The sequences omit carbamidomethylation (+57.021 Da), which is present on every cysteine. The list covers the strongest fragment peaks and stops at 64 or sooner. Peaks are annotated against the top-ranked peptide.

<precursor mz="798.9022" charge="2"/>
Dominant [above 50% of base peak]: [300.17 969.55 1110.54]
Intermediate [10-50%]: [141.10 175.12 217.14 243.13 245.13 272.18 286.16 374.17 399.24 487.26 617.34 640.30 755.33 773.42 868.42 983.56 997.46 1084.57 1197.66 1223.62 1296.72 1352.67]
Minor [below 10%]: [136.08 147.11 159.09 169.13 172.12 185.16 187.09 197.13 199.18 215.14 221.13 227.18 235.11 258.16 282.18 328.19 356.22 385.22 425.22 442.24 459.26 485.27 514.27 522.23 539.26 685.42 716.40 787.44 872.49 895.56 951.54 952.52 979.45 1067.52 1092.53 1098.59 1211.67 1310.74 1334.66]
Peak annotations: -
Candidates: not identified

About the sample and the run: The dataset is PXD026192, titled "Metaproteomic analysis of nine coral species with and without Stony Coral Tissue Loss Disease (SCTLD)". The sample was digested using trypsin. Mass spectrometer: Orbitrap Fusion Lumos.